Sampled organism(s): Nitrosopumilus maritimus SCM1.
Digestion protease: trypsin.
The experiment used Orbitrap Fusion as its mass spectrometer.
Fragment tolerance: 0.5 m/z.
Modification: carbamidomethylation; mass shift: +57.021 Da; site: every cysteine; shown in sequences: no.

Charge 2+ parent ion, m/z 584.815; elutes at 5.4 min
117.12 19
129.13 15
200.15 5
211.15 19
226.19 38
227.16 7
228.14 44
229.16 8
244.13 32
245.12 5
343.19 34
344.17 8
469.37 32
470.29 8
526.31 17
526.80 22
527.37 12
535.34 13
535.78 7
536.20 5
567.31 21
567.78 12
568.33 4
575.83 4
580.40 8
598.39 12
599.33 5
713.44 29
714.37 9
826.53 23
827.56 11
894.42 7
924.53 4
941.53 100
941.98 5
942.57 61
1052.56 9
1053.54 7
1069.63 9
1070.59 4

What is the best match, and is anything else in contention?
  VQDIDEPKPK - 99%

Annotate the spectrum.
244.13,y(2)
469.37,y(4)
598.39,y(5)
713.44,y(6)
826.53,y(7)
941.53,y(8)
1069.63,y(9)
535.34,y(9)++
228.14,b(2)
343.19,b(3)
129.13,y(1)-H2O
226.19,y(2)-H2O
580.40,y(5)-H2O
924.53,y(8)-NH3
1052.56,y(9)-NH3
526.31,y(9)-H2O++
211.15,b(2)-NH3
200.15,a(2)
575.83,prec-H2O++
470.29,y(4) M+1
599.33,y(5) M+1
714.37,y(6) M+1
827.56,y(7) M+1
1053.54,y(9)-NH3 M+1
1070.59,y(9) M+1

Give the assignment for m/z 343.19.
The ion at m/z 343.19 is b(3), corresponding to the first 3 residues (VQD), charge 1+.

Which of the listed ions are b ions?
b2 and b3.

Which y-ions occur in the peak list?
y2, y4, y5, y6, y7, y8 and y9.